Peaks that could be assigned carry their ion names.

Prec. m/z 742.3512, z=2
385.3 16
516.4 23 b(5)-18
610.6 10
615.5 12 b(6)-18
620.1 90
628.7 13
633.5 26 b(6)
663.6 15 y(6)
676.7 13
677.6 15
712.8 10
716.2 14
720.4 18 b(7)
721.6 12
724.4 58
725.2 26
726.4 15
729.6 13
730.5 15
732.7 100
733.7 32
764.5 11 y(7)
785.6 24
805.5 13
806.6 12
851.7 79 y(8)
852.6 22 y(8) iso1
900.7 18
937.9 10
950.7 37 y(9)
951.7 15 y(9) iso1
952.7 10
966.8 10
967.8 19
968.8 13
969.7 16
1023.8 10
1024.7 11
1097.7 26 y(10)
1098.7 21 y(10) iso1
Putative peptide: EAADFVSTSLNSDK (fairly confident, 90%)
PTMs: none
Error: +2.7 ppm
Backbone bonds with an ion: 5 of 13
Taxon: Selaginella moellendorffii
Residues the ladder does not order: E1-D4, S9-K14

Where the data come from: Sample species: Selaginella moellendorffii. Sample details: run type: fraction series; material: green tissue; extract: native protein extract, size exclusion chromatography; fraction: SEC fraction 23. Proteins were subjected to digestion with trypsin. The mass spectrometer used for acquisition was Orbitrap Fusion Lumos. Expect fragment mass errors of up to 0.5 m/z.